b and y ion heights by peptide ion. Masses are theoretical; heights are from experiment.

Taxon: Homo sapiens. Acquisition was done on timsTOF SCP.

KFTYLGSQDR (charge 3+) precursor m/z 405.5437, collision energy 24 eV
290.146 35 y2
377.218 48 b3
418.204 45 y3
505.237 41 y4
540.282 17 b4
562.258 100 y5
675.342 29 y6

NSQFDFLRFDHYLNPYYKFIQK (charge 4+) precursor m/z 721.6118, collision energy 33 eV
330.141 24 b3
388.255 68 y3
477.209 50 b4
535.324 100 y4
543.803 55 y8++
657.366 55 y10++
663.419 67 y5
704.326 45 b11++
738.898 53 y11++
807.427 45 y12++
826.482 45 y6
842.399 22 b13++
899.421 58 b14++
938.475 33 y14++
989.545 43 y7
1086.598 18 y8

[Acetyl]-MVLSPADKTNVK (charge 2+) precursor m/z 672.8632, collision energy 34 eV
273.127 35 b2
386.211 29 b3
461.272 69 y4
473.243 100 b4
704.394 37 y6
775.431 62 y7
872.484 31 y8
959.516 49 y9

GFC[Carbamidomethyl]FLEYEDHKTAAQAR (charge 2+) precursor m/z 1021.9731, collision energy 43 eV
365.128 67 b3
374.215 52 y3
445.252 83 y4
512.196 100 b4
516.289 36 y5
617.337 45 y6
625.280 84 b5
745.432 67 y7
882.490 14 y8
997.517 53 y9
1126.560 88 y10

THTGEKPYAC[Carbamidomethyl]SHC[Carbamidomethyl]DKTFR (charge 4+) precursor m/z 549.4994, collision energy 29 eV
239.114 58 b2
322.187 43 y2
340.162 60 b3
397.183 48 b4
413.697 35 y6++
423.235 30 y3
482.227 57 y7++
493.241 56 b9++
525.743 43 y8++
526.226 77 b5
551.330 100 y4
605.758 33 y9++
641.277 39 y10++
654.321 40 b6
666.357 30 y5
722.808 52 y11++
771.335 44 y12++
826.388 32 y6
963.447 28 y7
1050.479 51 y8

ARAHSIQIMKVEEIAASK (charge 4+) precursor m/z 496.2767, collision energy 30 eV
262.140 89 b5++
305.182 68 y3
318.682 89 b6++
374.198 70 y7++
376.219 75 y4
382.712 79 b7++
436.242 61 b4
439.254 85 b8++
489.303 71 y5
504.774 41 b9++
523.274 75 b5
618.346 100 y6
618.356 63 b11++
636.358 68 b6
730.413 56 y13++
747.388 53 y7
747.398 22 b13++
764.416 26 b7
839.459 38 b15++
846.457 25 y8
877.500 11 b8
974.552 21 y9
1008.541 23 b9

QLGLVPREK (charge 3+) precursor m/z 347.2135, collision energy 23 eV
265.158 100 y4++
299.171 37 b3
399.745 53 y7++
432.257 43 y3
529.309 99 y4
628.378 53 y5
741.462 8 y6
798.483 7 y7

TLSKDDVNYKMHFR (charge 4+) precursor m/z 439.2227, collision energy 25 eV
441.226 100 y6++
459.246 13 y3
547.782 40 y8++
590.287 72 y4
605.295 78 y9++
648.319 27 b11++
660.320 34 b6
662.809 82 y10++
718.382 13 y5
881.445 36 y6

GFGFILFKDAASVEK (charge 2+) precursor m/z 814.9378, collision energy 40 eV
262.119 72 b3
276.155 85 y2
375.224 52 y3
409.187 25 b4
462.256 35 y4
522.271 51 b5
604.330 100 y6
635.355 24 b6
719.357 17 y7
847.452 44 y8
994.520 39 y9
1107.604 36 y10
1167.620 8 b11
1220.688 7 y11